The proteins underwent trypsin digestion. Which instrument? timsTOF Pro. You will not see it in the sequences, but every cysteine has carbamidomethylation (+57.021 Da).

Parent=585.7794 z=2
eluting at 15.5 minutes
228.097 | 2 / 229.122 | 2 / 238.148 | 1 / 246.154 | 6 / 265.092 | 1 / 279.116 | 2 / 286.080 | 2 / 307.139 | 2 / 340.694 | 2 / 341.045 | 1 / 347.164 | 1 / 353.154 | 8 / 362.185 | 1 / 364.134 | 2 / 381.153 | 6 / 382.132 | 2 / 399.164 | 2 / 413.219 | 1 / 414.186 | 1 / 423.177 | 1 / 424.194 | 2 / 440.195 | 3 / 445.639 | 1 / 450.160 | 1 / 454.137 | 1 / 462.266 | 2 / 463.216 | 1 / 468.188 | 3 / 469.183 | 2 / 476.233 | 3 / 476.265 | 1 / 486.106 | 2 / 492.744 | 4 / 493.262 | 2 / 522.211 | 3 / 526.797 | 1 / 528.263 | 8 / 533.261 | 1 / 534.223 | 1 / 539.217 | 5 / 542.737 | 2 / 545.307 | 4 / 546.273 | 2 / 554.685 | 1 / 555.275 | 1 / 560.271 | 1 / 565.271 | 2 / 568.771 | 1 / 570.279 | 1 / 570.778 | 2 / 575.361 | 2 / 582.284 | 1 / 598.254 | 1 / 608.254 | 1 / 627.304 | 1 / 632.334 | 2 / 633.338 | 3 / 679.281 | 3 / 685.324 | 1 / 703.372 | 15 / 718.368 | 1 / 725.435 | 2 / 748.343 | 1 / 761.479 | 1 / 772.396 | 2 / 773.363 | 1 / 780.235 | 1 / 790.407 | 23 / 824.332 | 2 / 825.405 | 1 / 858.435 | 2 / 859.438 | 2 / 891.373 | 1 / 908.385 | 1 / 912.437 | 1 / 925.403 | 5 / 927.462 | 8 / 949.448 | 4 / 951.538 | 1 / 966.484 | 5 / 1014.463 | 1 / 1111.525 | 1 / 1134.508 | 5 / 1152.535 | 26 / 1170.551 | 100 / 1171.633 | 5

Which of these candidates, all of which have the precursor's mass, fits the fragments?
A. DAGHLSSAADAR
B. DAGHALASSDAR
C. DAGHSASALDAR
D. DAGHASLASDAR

Answer: C
Ion matches (b and y): 7 for A, 8 for B, 12 for C and 9 for D.

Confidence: firm, 99%
Ions assigned: 246.154 is y2 +AR | 545.307 is y5 +ALD | 632.334 is y6 +S | 703.372 is y7 +A | 790.407 is y8 +S | 927.462 is y9 +H | 492.744 is y10++ +G | 528.263 is y11++ +A | 381.153 is b4 | 468.188 is b5 +S | 539.217 is b6 +A | 925.403 is b10 | 772.396 is y8-H2O | 966.484 is y10-H2O | 608.254 is b7-H2O | 679.281 is b8-H2O | 353.154 is a4 | 1170.551 is prec